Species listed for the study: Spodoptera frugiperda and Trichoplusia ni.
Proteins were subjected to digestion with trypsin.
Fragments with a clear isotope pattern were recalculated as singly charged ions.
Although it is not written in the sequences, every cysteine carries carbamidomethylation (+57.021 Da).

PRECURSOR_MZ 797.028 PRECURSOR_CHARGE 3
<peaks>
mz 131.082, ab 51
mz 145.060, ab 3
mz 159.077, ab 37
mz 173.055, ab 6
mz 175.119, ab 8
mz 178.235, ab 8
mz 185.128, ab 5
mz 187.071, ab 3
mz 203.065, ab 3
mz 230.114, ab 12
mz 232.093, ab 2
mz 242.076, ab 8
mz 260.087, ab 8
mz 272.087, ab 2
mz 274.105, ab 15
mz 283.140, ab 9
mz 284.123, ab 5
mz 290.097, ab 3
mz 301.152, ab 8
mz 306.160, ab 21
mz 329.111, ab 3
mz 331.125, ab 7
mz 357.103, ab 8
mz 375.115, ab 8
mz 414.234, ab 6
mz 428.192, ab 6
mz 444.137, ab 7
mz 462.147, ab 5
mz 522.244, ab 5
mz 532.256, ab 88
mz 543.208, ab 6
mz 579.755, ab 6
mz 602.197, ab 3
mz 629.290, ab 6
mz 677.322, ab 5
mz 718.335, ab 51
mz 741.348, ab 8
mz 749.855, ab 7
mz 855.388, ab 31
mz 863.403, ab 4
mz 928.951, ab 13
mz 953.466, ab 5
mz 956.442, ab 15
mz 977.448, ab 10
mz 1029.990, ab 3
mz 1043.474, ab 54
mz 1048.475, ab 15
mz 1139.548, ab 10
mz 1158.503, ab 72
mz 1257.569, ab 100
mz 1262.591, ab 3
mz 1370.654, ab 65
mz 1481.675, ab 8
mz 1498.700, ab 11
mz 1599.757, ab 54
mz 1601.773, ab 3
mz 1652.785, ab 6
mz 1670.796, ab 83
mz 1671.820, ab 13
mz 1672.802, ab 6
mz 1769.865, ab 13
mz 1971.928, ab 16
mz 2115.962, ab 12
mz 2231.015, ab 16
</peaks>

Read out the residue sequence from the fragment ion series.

From precursor m/z 797.028 and charge 3+, the neutral mass comes to 2388.062 Da.

y series read C-terminus first; origin at water plus a proton (19.018):
y1 175.119: +156.101 = R
y2 306.160: +131.041 = M
y4 532.256: +226.096 = possibly E + P (order not shown)
y5 718.335: +186.079 = W
y6 855.388: +137.053 = H
y7 956.442: +101.054 = T
y8 1043.474: +87.032 = S
y9 1158.503: +115.029 = D
y10 1257.569: +99.066 = V
y11 1370.654: +113.085 = L/I
y12 1498.700: +128.046 = Q
y13 1599.757: +101.057 = T
y14 1670.796: +71.039 = A
y15 1769.865: +99.069 = V
y17 1971.928: +202.063 = possibly A + M, or D + S (order not shown)
y19 2115.962: +144.034 = possibly G + S (order not shown)
Delta mass, final y ion to intact peptide (MH+): 273.11 = possibly C(+57.02) + L/I, or S + W (order not shown)

Take a proton (1.007) as the start and read the b series from the N-terminus:
b2 159.077: +158.070 = possibly A + S, or G + T (order not shown)
b3 274.105: +115.028 = D
b4 331.125: +57.020 = G

b 331.125 plus y 1971.928 differs from the neutral mass plus two protons by 87.02 = S

These steps get as far as <158.070>DGS<202.063>VATQLVDSTHW<226.096>MR, leaving the gaps open. Mass does not tell L from I, so L stands for either.

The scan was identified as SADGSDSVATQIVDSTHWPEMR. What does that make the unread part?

SA accounts for the 158.070 gap (calc. 158.069).
DS accounts for the 202.063 gap (calc. 202.059).
PE accounts for the 226.096 gap (calc. 226.095).
Total: 2388.065 Da calculated, 2388.062 Da from the precursor.

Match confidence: very strong
Marked peaks: 175.119 -> y1+ +R, 306.160 -> y2+ +M, 532.256 -> y4+ +PE, 718.335 -> y5+ +W, 855.388 -> y6+ +H, 956.442 -> y7+ +T, 1043.474 -> y8+ +S, 522.244 -> y8++, 1158.503 -> y9+ +D, 579.755 -> y9++, 1257.569 -> y10+ +V, 629.290 -> y10++, 1370.654 -> y11+ +I, 1498.700 -> y12+ +Q, 749.855 -> y12++, 1599.757 -> y13+ +T, 1670.796 -> y14+ +A, 1769.865 -> y15+ +V, 928.951 -> y16++ +S, 1971.928 -> y17+ +D, 1029.990 -> y18++ +S, 2115.962 -> y19+ +G, 2231.015 -> y20+ +D, 159.077 -> b2+ +SA, 274.105 -> b3+ +D, 331.125 -> b4+ +G, 677.322 -> y11-NH3++, 1481.675 -> y12-NH3+, 741.348 -> y12-NH3++, 1652.785 -> y14-H2O+, 131.082 -> a2+, 145.060 -> GS internal, 173.055 -> DG internal, 187.071 -> AD internal, 203.065 -> SD internal, 230.114 -> TQ internal, 242.076 -> DGS-H2O internal, 260.087 -> DGS internal, 272.087 -> SDS-H2O internal, 283.140 -> ATQ-H2O internal, 290.097 -> SDS internal, 301.152 -> ATQ internal, 375.115 -> DGSD internal, 414.234 -> ATQI internal